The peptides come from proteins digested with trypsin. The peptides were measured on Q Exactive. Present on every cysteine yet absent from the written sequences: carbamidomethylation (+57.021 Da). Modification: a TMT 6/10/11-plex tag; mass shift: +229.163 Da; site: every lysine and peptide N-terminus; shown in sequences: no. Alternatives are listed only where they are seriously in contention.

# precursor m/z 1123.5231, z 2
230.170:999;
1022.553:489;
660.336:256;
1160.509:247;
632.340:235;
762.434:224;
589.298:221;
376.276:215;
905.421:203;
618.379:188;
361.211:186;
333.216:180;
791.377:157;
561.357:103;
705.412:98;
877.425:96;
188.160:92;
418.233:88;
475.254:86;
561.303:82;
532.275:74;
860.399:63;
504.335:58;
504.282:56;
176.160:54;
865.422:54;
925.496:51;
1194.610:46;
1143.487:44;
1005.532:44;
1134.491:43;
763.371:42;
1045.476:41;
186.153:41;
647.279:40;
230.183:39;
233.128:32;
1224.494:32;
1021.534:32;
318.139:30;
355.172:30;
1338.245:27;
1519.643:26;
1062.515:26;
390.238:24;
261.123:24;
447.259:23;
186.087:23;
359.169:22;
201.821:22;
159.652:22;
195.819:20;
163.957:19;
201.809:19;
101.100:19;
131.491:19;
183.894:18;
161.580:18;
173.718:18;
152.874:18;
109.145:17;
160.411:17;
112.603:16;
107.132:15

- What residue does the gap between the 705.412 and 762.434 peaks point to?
  Gap 57.022: glycine (G), residue mass 57.021.

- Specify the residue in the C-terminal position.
  Lysine, symbol K.

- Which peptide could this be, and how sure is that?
  #1 MGGGGAMNM[+15.9949]GDPYGSGGQK - 0.99

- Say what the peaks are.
  int GQ 186.087
intact tag 230.170
int PY-CO 233.128
int PY 261.123
a1+ 333.216
b1+ 361.211
y1+ 376.276
a2+ 390.238
b2+ 418.233
a3+ 447.259
b3+ 475.254
a4+ 504.282
y2+ 504.335
b4+ 532.275
a5+ 561.303
y3+ 561.357
b5+ 589.298
y4+ 618.379
a6+ 632.340
b6+ 660.336
y5+ 705.412
y6+ 762.434
b7+ 791.377
a8+ 877.425
b8+ 905.421
y7+ 925.496
y8-NH3+ 1005.532
y8+ 1022.553
b10-CH4SO+ 1045.476
b11-CH4SO+ 1160.509
y10+ 1194.610
b11+ 1224.494

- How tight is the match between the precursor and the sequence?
  Referenced to the computed m/z of 1123.5239, the error is -0.7 ppm.

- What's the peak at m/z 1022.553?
  The signal at m/z 1022.553 is annotated y8+: the last 8 residues (PYGSGGQK), charge 1+.

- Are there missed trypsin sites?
  None.